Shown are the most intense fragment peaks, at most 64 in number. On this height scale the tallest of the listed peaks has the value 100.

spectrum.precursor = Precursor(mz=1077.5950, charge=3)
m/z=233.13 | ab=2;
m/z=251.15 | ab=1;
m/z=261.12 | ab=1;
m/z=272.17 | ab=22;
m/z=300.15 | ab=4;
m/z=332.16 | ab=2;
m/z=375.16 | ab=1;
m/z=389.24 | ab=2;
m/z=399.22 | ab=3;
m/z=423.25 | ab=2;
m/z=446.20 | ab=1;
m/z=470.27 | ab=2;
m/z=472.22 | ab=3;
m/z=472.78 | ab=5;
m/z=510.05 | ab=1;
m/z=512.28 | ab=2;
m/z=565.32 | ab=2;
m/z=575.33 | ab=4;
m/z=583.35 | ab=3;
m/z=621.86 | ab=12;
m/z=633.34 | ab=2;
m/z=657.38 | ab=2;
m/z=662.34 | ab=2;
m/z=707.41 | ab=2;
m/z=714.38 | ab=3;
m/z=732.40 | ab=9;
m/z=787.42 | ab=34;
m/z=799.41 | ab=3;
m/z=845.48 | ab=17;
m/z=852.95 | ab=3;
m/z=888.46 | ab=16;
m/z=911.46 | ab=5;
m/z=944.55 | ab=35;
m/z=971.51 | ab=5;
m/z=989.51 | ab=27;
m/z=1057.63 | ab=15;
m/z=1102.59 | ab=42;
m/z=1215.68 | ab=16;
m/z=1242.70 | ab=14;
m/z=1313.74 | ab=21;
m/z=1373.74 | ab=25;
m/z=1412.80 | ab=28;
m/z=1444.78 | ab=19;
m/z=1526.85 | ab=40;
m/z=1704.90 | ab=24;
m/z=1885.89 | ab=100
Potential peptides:
1. IHGPIDVLVLNAAVNPYAGTLLTTPDSVIEK (firm, 99%)
Chemical formula: C147H240N36O45
Error: +1.0 ppm
Bond coverage: 19 of 30
Fragment annotation:
  1102.59 y10+
  1526.85 b15+
  944.55 b9+
  787.42 y7+
  1412.80 b14+
  989.51 y9+
  1373.74 y13+
  1704.90 y16+
  1313.74 b13+
  1444.78 y14+
  845.48 b8+
  888.46 y8+
  1215.68 y11+
  1057.63 b10+
  1242.70 b12+
  621.86 b12++
  732.40 b7+
  971.51 y9-H2O+
  472.78 b9++
  575.33 y5+
  300.15 int(TTP)
  852.95 y16++
  714.38 b7-H2O+
  657.38 b13++
  633.34 b6+
  389.24 y3+
  233.13 int(PY-CO)
  423.25 b8++
  332.16 int(PYA)
  375.16 int(NPY)
  261.12 int(PY)
  251.15 b2+

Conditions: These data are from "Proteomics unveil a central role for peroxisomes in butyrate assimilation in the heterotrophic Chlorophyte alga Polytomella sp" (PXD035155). Biological source: Polytomella sp. SAG 198.80. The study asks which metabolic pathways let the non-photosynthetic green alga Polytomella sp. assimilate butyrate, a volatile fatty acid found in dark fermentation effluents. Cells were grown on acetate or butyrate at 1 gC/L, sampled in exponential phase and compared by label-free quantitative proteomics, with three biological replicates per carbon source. Conditions of this sample: strain: SAG 198.80; material: cells; medium: HBP medium with butyrate (1 gC/L); time: exponential growth phase. The digestion used trypsin. Acquisition was done on Q Exactive HF.